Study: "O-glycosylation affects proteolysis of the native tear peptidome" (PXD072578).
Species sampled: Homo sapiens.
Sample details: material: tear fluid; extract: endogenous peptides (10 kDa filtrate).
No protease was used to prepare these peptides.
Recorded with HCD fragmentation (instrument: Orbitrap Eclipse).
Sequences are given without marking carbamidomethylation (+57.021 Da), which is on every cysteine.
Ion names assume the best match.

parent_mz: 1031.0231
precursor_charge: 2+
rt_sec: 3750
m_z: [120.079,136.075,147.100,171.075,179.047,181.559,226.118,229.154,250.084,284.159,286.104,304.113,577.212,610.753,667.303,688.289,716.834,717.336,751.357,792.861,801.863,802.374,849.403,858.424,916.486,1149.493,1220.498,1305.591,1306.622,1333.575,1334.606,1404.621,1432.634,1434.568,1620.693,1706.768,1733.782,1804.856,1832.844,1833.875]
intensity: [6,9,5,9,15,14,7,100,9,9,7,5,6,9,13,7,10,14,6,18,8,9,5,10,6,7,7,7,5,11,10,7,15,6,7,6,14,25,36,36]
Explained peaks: 229.154 is y2, 577.212 is b6, 1149.493 is b12, 1220.498 is b13, 610.753 is b13^2+, 1333.575 is b14, 667.303 is b14^2+, 716.834 is b15^2+, 751.357 is b16-H2O^2+, 801.863 is b17-H2O^2+, 802.374 is b17-NH3^2+, 858.424 is b18-H2O^2+, 1305.591 is a14, 286.104 is internal SSE-H2O, 304.113 is internal SSE, 717.336 is b15^2+ isotope
First choice: SGSSEEQGGSSRALVSTLVPL (0.90)
Modifications: none; Calculated mass: 2060.0386 Da; Intensity explained: 45%; Protein match: Polymeric immunoglobulin receptor (PIGR, P01833); Protein's organism: Homo sapiens; Residues the ladder does not order: S1-E6, Q7-R12, S16-V19, P20-L21